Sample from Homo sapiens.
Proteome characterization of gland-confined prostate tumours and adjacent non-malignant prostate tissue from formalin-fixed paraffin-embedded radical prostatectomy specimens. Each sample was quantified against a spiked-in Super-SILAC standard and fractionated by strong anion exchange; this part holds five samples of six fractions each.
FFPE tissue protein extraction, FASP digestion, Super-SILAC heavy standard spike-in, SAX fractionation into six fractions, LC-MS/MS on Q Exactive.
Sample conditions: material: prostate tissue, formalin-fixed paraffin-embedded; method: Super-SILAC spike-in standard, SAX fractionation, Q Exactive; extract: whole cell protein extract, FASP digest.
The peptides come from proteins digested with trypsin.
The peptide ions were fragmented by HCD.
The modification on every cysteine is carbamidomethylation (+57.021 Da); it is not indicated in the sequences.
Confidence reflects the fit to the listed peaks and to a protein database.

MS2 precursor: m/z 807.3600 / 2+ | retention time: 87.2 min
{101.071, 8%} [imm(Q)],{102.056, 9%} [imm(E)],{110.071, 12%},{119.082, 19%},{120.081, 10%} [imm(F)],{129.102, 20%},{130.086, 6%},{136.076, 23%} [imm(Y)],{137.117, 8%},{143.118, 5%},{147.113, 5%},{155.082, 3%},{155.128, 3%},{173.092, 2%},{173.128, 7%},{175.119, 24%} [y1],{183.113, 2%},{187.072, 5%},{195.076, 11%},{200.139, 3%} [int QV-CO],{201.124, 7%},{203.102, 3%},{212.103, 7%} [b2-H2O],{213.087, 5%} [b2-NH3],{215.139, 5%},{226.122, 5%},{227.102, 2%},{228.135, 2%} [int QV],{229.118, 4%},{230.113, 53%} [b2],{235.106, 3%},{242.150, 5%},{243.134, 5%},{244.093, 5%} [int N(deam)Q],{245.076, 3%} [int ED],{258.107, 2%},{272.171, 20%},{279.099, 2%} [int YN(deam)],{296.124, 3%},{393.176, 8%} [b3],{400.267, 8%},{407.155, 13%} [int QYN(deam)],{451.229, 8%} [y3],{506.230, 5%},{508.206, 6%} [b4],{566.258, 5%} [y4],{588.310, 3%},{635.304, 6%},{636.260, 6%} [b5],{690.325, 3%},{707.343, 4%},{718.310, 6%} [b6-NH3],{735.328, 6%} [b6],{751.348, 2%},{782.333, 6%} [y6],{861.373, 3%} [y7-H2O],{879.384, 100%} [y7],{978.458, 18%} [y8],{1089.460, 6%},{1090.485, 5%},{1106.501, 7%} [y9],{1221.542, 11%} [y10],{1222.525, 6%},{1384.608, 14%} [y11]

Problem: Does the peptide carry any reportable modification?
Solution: Yes; deamidation on N4.

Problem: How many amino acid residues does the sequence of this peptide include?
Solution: Residues: 13.

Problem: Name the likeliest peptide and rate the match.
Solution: TQYN(deam)QVPSEDFER
P(correct): 99%

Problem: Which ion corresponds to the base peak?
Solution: At m/z 879.384: y7, corresponding to the last 7 residues (PSEDFER), charge 1+.

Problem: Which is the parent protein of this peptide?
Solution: Coxsackievirus and adenovirus receptor (CXADR, P78310), residues 316 to 328.

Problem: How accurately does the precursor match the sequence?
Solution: That is an error of +3.0 ppm, since the calculated m/z is 807.3575.